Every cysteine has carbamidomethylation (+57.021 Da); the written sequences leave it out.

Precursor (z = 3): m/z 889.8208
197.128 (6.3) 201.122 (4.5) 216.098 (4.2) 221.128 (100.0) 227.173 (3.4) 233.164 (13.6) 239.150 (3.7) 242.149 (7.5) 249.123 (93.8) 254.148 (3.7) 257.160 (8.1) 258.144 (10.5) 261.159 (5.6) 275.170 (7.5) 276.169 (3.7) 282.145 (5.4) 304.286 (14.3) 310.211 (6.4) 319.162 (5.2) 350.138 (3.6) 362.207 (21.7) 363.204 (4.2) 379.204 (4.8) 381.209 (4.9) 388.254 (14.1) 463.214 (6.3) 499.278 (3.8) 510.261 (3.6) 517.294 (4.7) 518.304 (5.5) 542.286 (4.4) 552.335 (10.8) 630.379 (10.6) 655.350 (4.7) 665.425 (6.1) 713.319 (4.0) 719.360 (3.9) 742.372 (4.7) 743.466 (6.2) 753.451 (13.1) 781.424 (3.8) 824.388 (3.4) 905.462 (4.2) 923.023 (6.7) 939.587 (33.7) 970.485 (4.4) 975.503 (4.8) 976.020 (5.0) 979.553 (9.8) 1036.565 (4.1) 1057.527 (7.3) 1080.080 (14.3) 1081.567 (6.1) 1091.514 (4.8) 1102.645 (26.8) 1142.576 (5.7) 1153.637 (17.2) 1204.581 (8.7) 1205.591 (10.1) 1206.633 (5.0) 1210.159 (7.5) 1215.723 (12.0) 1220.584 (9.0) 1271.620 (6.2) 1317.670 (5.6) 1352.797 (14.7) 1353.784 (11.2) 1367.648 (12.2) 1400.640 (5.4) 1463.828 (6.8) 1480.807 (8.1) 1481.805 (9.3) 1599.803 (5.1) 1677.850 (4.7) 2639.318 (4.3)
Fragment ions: y2 +QK (275.17); y3 +I (388.25); y4 +E (517.29); y5 +L (630.38); y6 +I (743.47); y8 +PV (939.59); y9 +Y (1102.65); y10 +L (1215.72); y11 +H (1352.80); y17(2+) (1036.57); y18(2+) +S (1080.08); y19(2+) +F (1153.64); y20(2+) +I (1210.16); b2 +TF (249.12); b3 +I (362.21); y2-H2O (257.16); y2-NH3 (258.14); y4-H2O (499.28); y12-NH3 (1463.83); a2 (221.13); PV internal (197.13); LS internal (201.12); IL internal (227.17); FI-CO internal (233.16); IQ internal (242.15); FI internal (261.16); PVI internal (310.21); IQH internal (379.20); IFSD internal (463.21); PVILE internal (552.34); PVILEI internal (665.43)
Putative IDs:
1. TFIFSDLSYIQHLYPVILEIQK | 99%
PTMs: none | Molecular formula: C129H195N27O34 | Monoisotopic mass: 2666.4360 Da | Precursor error: +1.7 ppm | Cleavages seen: 13 of 21 | Taxon: Toxoplasma gondii | Stretches of unproven order: T1-F2, D6-Q11, P15-V16, Q21-K22

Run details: Species of origin: Toxoplasma gondii GT1. Sample details: material: tachyzoites. The peptides come from proteins digested with trypsin. The instrument in this experiment was Q Exactive.